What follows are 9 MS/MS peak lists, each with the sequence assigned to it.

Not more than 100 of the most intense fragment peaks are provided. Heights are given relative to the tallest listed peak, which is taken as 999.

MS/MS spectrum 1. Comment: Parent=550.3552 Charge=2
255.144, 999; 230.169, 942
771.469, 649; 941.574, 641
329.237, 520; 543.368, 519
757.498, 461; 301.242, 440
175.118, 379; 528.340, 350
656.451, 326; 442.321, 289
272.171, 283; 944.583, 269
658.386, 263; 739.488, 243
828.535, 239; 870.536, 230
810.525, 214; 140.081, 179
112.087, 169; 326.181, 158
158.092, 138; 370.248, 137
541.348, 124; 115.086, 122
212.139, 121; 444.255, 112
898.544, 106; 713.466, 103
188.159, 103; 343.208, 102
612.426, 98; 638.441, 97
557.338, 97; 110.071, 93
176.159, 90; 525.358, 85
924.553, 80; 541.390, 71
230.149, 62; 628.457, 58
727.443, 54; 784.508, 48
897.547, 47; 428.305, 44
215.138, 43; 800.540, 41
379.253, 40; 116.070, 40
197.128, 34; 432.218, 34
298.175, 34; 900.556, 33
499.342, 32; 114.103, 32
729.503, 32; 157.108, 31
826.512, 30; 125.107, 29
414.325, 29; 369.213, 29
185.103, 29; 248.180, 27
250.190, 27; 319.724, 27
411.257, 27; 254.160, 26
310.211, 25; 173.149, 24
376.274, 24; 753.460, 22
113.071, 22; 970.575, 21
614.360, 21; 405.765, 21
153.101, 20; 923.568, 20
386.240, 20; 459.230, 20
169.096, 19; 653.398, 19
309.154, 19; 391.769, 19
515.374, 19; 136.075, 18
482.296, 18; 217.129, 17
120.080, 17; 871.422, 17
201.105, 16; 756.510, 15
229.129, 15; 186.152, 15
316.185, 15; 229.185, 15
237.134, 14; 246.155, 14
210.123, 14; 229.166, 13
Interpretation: (tmt)-VLTITAPR - 0.99
Share of listed intensity explained: 68%; From protein: K Homology domain-containing protein (NEMVEDRAFT_v1g170326, A7SGC0); Species: Nematostella vectensis
Marked peaks: {"112.09": "imm R-NH3", "157.11": "y1-H2O+", "158.09": "y1-NH3+", "169.10": "internal AP", "175.12": "y1+", "197.13": "internal LT-H2O", "215.14": "internal LT", "230.17": "intact tag", "254.16": "y2-H2O+", "255.14": "y2-NH3+", "272.17": "y2+", "298.18": "internal TIT-H2O", "301.24": "a1+", "316.19": "internal TIT", "326.18": "y3-NH3+", "329.24": "b1+", "343.21": "y3+", "386.24": "y7++", "414.33": "a2+", "442.32": "b2+", "444.26": "y4+", "515.37": "a3+", "525.36": "b3-H2O+", "541.35": "p-H2O++", "543.37": "b3+", "557.34": "y5+", "628.46": "a4+", "638.44": "b4-H2O+", "656.45": "b4+", "658.39": "y6+", "729.50": "a5+", "739.49": "b5-H2O+", "753.46": "y7-H2O+", "757.50": "b5+", "771.47": "y7+", "800.54": "a6+", "810.53": "b6-H2O+", "828.54": "b6+"}

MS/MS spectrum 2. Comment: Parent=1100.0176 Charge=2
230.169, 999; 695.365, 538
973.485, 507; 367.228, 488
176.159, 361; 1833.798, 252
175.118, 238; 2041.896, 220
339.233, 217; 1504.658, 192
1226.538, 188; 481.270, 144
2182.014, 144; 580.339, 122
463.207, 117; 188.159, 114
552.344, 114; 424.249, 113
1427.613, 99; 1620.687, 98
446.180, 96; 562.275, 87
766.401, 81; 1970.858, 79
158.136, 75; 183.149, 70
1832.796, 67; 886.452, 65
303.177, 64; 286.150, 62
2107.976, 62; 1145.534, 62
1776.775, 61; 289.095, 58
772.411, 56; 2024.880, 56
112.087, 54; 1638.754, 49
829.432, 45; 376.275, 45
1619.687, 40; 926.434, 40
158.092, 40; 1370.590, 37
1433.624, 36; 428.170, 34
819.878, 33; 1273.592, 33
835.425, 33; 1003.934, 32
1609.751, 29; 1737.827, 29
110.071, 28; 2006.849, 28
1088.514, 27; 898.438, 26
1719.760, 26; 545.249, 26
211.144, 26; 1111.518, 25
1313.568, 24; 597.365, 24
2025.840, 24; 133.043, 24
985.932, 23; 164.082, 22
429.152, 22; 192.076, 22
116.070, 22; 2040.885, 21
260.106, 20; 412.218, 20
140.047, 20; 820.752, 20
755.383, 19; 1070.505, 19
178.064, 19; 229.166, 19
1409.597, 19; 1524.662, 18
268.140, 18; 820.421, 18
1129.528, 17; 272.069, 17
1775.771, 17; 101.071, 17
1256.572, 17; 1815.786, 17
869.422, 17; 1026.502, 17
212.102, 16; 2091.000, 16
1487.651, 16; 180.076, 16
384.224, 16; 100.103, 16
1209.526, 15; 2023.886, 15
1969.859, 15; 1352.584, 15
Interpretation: (tmt)-HGGVDAC(cam)QGDSGGPIVC(cam)QR - 0.99
Share of listed intensity explained: 70%; From protein: Peptidase S1 domain-containing protein (NEMVEDRAFT_v1g124911, A7SNJ9); Species: Nematostella vectensis
Marked peaks: {"101.07": "imm Q", "110.07": "imm H", "112.09": "imm R-NH3", "133.04": "imm C(cam)", "158.09": "y1-NH3+", "175.12": "y1+", "183.15": "internal PI-CO", "211.14": "internal PI", "212.10": "internal GGP", "230.17": "intact tag", "260.11": "internal VC(cam)", "286.15": "y2-NH3+", "289.10": "internal C(cam)Q", "303.18": "y2+", "339.23": "a1+", "367.23": "b1+", "424.25": "b2+", "446.18": "y3-NH3+", "463.21": "y3+", "481.27": "b3+", "545.25": "y4-NH3+", "552.34": "a4+", "562.28": "y4+", "580.34": "b4+", "695.37": "b5+", "755.38": "y6-NH3+", "766.40": "b6+", "772.41": "y6+", "829.43": "y7+", "869.42": "y8-NH3+", "886.45": "y8+", "898.44": "a7+", "926.43": "b7+", "973.49": "y9+", "1070.51": "y10-H2O+", "1088.51": "y10+", "1111.52": "b9+", "1145.53": "y11+", "1226.54": "b10+", "1256.57": "y12-NH3+", "1273.59": "y12+", "1313.57": "b11+", "1352.58": "b12-H2O+", "1370.59": "b12+", "1409.60": "b13-H2O+", "1427.61": "b13+", "1433.62": "y13+", "1504.66": "y14+", "1524.66": "b14+", "1619.69": "y15+", "1775.77": "y17+", "1832.80": "y18+"}

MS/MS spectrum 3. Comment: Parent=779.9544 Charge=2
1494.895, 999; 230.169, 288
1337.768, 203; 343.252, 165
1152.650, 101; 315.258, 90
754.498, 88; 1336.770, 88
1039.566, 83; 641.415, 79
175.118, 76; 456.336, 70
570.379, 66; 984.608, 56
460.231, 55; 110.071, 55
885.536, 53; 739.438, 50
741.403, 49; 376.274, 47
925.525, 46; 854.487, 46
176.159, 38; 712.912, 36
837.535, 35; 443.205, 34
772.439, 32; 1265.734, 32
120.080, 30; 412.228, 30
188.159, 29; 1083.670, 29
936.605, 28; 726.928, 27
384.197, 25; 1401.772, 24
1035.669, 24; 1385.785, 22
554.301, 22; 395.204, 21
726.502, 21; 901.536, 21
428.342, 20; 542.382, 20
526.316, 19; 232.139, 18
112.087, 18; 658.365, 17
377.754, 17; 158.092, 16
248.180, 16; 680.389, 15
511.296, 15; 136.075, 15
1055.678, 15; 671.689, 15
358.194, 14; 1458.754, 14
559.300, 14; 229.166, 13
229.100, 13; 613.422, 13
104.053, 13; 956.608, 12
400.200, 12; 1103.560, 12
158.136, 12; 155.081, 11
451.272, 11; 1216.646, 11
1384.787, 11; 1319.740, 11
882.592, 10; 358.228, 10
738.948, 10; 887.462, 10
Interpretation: (tmt)-LLNALM(ox)VVPMGR - 0.99
Share of listed intensity explained: 42%; From protein: Ferroptosis suppressor protein 1 (NEMVEDRAFT_v1g162458, A7RTD8); Species: Nematostella vectensis
Marked peaks: {"104.05": "imm M", "112.09": "imm R-NH3", "158.09": "y1-NH3+", "175.12": "y1+", "230.17": "intact tag", "232.14": "y2+", "315.26": "a1+", "343.25": "b1+", "428.34": "a2+", "443.21": "y4-NH3+", "456.34": "b2+", "460.23": "y4+", "542.38": "a3+", "559.30": "y5+", "570.38": "b3+", "613.42": "a4+", "641.42": "b4+", "658.37": "y6+", "726.50": "a5+", "741.40": "y7-CH4SO+", "754.50": "b5+", "837.54": "b6-CH4SO+", "854.49": "y8-CH4SO+", "901.54": "b6+", "925.53": "y9-CH4SO+", "936.61": "b7-CH4SO+", "1035.67": "b8-CH4SO+", "1039.57": "y10-CH4SO+", "1103.56": "y10+", "1152.65": "y11-CH4SO+", "1216.65": "y11+", "1384.79": "b11+"}

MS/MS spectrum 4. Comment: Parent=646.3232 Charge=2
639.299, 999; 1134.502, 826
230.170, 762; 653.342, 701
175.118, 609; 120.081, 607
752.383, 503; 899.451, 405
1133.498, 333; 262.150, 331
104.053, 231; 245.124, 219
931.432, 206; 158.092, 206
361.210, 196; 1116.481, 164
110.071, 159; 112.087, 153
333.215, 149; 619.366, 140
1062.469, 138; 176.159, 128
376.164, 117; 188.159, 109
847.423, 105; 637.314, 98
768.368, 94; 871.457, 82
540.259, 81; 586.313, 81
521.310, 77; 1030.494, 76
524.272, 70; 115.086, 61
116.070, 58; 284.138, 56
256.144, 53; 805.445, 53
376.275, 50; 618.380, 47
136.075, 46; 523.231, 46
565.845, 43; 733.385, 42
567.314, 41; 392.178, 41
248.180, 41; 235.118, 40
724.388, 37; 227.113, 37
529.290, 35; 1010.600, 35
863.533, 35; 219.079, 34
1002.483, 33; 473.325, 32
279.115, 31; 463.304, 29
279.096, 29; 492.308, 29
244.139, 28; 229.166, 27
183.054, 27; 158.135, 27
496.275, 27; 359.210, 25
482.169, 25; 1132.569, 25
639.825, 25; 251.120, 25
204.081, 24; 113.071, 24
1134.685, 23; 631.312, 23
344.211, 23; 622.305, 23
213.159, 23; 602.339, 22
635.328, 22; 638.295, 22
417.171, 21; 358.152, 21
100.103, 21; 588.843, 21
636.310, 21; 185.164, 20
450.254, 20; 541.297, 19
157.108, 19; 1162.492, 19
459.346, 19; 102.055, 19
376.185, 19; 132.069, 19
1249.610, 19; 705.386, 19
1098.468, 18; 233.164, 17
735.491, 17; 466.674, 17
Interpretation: (tmt)-MYDIFMSR - 0.99
Share of listed intensity explained: 66%; From protein: Succinate--CoA ligase [ADP-forming] subunit beta, mitochondrial (NEMVEDRAFT_v1g208385, A7S8F2); Species: Nematostella vectensis
Marked peaks: {"104.05": "imm M", "112.09": "imm R-NH3", "120.08": "imm F", "136.08": "imm Y", "157.11": "y1-H2O+", "158.09": "y1-NH3+", "175.12": "y1+", "219.08": "internal MS", "230.17": "intact tag", "244.14": "y2-H2O+", "245.12": "y2-NH3+", "251.12": "internal FM-CO", "262.15": "y2+", "279.10": "internal YD", "279.12": "internal FM", "333.22": "a1+", "361.21": "b1+", "376.16": "y3-NH3+", "376.19": "internal DIF", "392.18": "internal YDI", "496.28": "a2+", "523.23": "y4-NH3+", "524.27": "b2+", "540.26": "y4+", "635.33": "y5-H2O+", "636.31": "y5-NH3+", "637.31": "p-H2O++", "639.30": "b3+", "653.34": "y5+", "724.39": "a4+", "752.38": "b4+", "768.37": "y6+", "871.46": "a5+", "899.45": "b5+", "931.43": "y7+", "1030.49": "b6+"}

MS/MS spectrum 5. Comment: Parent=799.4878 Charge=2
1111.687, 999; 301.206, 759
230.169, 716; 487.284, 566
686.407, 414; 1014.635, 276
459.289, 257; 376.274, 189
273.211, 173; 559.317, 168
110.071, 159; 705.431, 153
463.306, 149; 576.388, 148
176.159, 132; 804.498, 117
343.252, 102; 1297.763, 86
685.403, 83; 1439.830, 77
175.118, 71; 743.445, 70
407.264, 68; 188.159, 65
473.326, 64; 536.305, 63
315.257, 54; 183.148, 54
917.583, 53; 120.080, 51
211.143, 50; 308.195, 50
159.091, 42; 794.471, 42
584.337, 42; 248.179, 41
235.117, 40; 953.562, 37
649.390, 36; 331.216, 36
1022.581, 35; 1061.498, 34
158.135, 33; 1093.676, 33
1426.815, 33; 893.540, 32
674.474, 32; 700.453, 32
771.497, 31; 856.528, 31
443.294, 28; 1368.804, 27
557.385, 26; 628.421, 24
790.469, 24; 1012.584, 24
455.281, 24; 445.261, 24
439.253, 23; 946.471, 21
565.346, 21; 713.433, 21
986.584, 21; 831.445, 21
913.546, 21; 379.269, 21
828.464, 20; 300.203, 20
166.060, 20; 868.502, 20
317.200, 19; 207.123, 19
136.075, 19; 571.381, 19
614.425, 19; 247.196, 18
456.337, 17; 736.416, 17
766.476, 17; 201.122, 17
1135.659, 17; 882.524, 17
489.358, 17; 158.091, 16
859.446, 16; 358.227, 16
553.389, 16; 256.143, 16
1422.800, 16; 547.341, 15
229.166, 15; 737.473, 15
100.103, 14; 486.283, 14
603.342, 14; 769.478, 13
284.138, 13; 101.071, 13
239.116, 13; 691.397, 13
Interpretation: (tmt)-AWPPLVELSK(tmt) - 0.99
Share of listed intensity explained: 63%; From protein: Formimidoyltransferase-cyclodeaminase (NEMVEDRAFT_v1g162049, A7RRV9); Species: Nematostella vectensis
Marked peaks: {"159.09": "imm W", "183.15": "internal PL-CO", "201.12": "internal LS", "211.14": "internal PL", "230.17": "intact tag", "256.14": "internal WP-CO", "273.21": "a1+", "284.14": "internal WP", "301.21": "b1+", "308.20": "internal PPL", "376.27": "y1+", "407.26": "internal PPLV", "439.25": "internal PLVE", "455.28": "internal LVEL", "463.31": "y2+", "487.28": "b2+", "536.31": "internal PPLVE", "547.34": "y8-H2O++", "576.39": "y3+", "584.34": "b3+", "649.39": "y9++", "705.43": "y4+", "766.48": "a5+", "794.47": "b5+", "804.50": "y5+", "893.54": "b6+", "917.58": "y6+", "1014.64": "y7+", "1022.58": "b7+", "1093.68": "y8-H2O+", "1111.69": "y8+", "1135.66": "b8+", "1297.76": "y9+"}

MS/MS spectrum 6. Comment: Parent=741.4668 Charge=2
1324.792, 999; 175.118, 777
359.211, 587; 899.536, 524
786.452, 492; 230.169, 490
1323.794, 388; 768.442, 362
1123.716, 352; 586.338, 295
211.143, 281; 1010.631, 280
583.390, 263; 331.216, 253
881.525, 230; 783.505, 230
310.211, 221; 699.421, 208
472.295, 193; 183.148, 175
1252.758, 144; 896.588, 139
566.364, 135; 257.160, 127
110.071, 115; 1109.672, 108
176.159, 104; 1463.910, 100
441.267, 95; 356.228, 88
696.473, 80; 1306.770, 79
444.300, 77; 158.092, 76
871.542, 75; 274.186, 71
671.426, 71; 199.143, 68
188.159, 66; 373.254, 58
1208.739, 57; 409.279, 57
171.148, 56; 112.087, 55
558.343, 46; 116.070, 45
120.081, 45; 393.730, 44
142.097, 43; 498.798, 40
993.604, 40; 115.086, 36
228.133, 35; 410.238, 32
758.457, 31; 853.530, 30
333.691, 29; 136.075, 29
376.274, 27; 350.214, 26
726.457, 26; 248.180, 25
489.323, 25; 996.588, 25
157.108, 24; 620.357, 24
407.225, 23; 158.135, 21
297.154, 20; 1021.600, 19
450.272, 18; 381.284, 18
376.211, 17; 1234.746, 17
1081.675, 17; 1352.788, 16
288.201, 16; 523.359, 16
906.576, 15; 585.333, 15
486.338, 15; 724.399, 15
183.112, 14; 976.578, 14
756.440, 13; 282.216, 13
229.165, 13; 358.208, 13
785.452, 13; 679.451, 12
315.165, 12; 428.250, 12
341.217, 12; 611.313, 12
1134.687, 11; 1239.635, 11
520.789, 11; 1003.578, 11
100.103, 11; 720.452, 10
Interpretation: (tmt)-ELNLSIPIVVR - 0.99
Share of listed intensity explained: 72%; From protein: Succinate--CoA ligase [ADP-forming] subunit beta, mitochondrial (NEMVEDRAFT_v1g208385, A7S8F2); Species: Nematostella vectensis
Marked peaks: {"112.09": "imm R-NH3", "157.11": "y1-H2O+", "158.09": "y1-NH3+", "171.15": "internal VV-CO", "175.12": "y1+", "183.15": "internal IP-CO", "199.14": "internal VV", "211.14": "internal IP", "228.13": "internal LN", "230.17": "intact tag", "257.16": "y2-NH3+", "274.19": "y2+", "297.15": "internal NLS-H2O", "310.21": "internal PIV", "315.17": "internal NLS", "331.22": "a1+", "341.22": "internal LNL", "356.23": "y3-NH3+", "359.21": "b1+", "373.25": "y3+", "409.28": "internal PIVV", "428.25": "internal LNLS", "444.30": "a2+", "472.30": "b2+", "486.34": "y4+", "558.34": "a3+", "566.36": "y5-NH3+", "583.39": "y5+", "586.34": "b3+", "671.43": "a4+", "679.45": "y6-NH3+", "696.47": "y6+", "699.42": "b4+", "758.46": "a5+", "768.44": "b5-H2O+", "783.51": "y7+", "786.45": "b5+", "871.54": "a6+", "881.53": "b6-H2O+", "896.59": "y8+", "899.54": "b6+", "993.60": "y9-NH3+", "996.59": "b7+", "1010.63": "y9+", "1081.68": "a8+", "1109.67": "b8+", "1123.72": "y10+", "1208.74": "b9+"}

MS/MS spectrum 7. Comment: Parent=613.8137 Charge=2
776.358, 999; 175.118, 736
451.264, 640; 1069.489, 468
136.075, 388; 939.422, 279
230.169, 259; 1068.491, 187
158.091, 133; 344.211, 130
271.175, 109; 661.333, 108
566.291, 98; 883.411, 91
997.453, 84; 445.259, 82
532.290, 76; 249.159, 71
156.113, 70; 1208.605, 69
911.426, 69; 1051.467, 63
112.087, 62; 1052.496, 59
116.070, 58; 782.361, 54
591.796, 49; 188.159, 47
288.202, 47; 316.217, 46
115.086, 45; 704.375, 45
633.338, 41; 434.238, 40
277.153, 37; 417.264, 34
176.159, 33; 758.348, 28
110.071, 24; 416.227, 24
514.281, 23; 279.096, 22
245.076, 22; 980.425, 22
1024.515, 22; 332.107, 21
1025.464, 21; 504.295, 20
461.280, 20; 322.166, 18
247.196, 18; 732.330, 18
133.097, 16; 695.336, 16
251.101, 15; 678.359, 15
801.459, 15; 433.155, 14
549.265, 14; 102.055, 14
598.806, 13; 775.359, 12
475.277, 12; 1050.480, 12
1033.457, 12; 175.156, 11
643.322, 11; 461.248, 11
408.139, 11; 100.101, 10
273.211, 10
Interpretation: (tmt)-NTSEDYLR - 0.99
Share of listed intensity explained: 76%; From protein: Tight junction protein ZO-1 (NEMVEDRAFT_v1g242549, A7S398); Species: Nematostella vectensis
Marked peaks: {"102.06": "imm E", "112.09": "imm R-NH3", "136.08": "imm Y", "158.09": "y1-NH3+", "175.12": "y1+", "230.17": "intact tag", "245.08": "internal ED", "249.16": "internal YL-CO", "251.10": "internal DY-CO", "271.18": "y2-NH3+", "277.15": "internal YL", "279.10": "internal DY", "288.20": "y2+", "316.22": "a1+", "332.11": "internal SED", "344.21": "b1+", "408.14": "internal EDY", "417.26": "a2+", "433.16": "internal TSED", "434.24": "y3-NH3+", "445.26": "b2+", "451.26": "y3+", "504.30": "a3+", "514.28": "b3-H2O+", "532.29": "b3+", "549.27": "y4-NH3+", "566.29": "y4+", "633.34": "a4+", "643.32": "b4-H2O+", "661.33": "b4+", "695.34": "y5+", "758.35": "b5-H2O+", "776.36": "b5+", "782.36": "y6+", "883.41": "y7+", "911.43": "a6+", "939.42": "b6+", "1024.52": "a7+", "1052.50": "b7+"}

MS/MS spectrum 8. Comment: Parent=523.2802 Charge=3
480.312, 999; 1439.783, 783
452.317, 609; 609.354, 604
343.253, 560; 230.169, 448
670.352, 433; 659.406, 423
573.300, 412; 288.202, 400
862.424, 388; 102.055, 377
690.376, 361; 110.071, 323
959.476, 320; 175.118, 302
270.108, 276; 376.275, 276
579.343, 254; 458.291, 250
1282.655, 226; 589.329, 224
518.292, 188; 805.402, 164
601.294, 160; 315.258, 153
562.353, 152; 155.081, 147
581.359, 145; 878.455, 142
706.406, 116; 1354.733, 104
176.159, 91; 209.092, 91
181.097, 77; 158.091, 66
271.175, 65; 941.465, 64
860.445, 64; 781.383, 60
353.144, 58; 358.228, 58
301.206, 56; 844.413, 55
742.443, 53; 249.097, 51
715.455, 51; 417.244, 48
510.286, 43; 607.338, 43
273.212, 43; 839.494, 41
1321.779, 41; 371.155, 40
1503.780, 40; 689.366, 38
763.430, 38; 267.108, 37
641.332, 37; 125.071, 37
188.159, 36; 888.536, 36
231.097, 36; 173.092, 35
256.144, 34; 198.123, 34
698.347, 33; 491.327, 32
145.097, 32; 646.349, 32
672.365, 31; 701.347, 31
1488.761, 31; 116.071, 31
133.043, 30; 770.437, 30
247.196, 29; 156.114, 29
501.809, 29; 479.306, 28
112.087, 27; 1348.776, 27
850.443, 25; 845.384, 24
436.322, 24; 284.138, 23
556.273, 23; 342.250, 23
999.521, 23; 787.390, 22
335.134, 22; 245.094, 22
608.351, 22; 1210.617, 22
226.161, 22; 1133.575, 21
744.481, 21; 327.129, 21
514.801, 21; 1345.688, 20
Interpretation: (tmt)-LHEPGDTATEIR - 0.99
Share of listed intensity explained: 60%; From protein: Glutathione peroxidase (NEMVEDRAFT_v1g238222, A7RH41); Species: Nematostella vectensis
Marked peaks: {"102.06": "imm E", "110.07": "imm H", "112.09": "imm R-NH3", "145.10": "internal TA-CO", "155.08": "internal PG", "158.09": "y1-NH3+", "173.09": "internal TA", "175.12": "y1+", "230.17": "intact tag", "231.10": "internal TE", "249.10": "internal HE-H2O", "267.11": "internal HE", "270.11": "internal PGD", "271.18": "y2-NH3+", "288.20": "y2+", "315.26": "a1+", "343.25": "b1+", "371.16": "internal PGDT", "417.24": "y3+", "452.32": "a2+", "480.31": "b2+", "518.29": "y4+", "581.36": "a3+", "589.33": "y5+", "609.35": "b3+", "672.37": "y6-H2O+", "690.38": "y6+", "706.41": "b4+", "763.43": "b5+", "787.39": "y7-H2O+", "805.40": "y7+", "844.41": "y8-H2O+", "860.45": "b6-H2O+", "862.42": "y8+", "878.46": "b6+", "941.47": "y9-H2O+", "959.48": "y9+", "1133.58": "b9-H2O+"}

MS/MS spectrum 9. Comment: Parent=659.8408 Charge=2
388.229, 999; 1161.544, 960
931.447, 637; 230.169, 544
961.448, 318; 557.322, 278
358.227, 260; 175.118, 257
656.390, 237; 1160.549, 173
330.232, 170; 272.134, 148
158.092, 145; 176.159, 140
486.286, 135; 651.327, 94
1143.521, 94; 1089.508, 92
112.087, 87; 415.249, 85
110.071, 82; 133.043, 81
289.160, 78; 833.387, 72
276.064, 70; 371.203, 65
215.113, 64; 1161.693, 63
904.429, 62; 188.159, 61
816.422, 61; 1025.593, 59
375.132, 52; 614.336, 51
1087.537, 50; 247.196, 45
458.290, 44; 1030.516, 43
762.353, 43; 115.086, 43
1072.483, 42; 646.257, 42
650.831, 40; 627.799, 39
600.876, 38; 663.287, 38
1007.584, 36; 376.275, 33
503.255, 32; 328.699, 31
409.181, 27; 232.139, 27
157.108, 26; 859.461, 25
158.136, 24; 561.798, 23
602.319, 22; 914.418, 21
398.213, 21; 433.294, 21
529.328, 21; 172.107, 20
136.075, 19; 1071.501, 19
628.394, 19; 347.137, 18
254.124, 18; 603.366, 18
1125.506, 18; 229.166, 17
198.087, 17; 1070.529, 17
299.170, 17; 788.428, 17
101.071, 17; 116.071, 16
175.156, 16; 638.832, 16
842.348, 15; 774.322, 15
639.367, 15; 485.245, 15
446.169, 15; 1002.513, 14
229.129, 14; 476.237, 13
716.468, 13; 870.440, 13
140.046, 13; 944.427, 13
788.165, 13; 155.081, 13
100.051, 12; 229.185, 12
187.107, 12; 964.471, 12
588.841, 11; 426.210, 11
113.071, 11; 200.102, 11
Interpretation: (tmt)-QGAAVC(cam)DVGGR - 0.99
Share of listed intensity explained: 68%; From protein: Creatinase (NEMVEDRAFT_v1g166808, A7S5W0); Species: Nematostella vectensis
Marked peaks: {"101.07": "imm Q", "112.09": "imm R-NH3", "133.04": "imm C(cam)", "157.11": "y1-H2O+", "158.09": "y1-NH3+", "175.12": "y1+", "200.10": "internal GAA", "215.11": "y2-NH3+", "230.17": "intact tag", "232.14": "y2+", "272.13": "y3-NH3+", "276.06": "internal C(cam)D", "289.16": "y3+", "299.17": "internal GAAV", "330.23": "a1+", "358.23": "b1+", "371.20": "y4-NH3+", "375.13": "internal VC(cam)D", "388.23": "y4+", "415.25": "b2+", "446.17": "internal AVC(cam)D", "458.29": "a3+", "485.25": "y5-H2O+", "486.29": "b3+", "503.26": "y5+", "529.33": "a4+", "557.32": "b4+", "628.39": "a5+", "639.37": "b5-NH3+", "646.26": "y6-NH3+", "650.83": "p-H2O++", "651.33": "p-NH3++", "656.39": "b5+", "663.29": "y6+", "762.35": "y7+", "788.43": "a6+", "816.42": "b6+", "833.39": "y8+", "904.43": "y9+", "914.42": "b7-NH3+", "931.45": "b7+", "944.43": "y10-NH3+", "961.45": "y10+", "1002.51": "a8+", "1030.52": "b8+", "1087.54": "b9+"}

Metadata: Organism: Nematostella vectensis. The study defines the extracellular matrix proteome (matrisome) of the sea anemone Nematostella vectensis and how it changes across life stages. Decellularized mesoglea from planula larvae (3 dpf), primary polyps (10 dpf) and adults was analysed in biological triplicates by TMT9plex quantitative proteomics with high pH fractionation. Enzymatic digestion was performed using trypsin. Acquired on Q Exactive.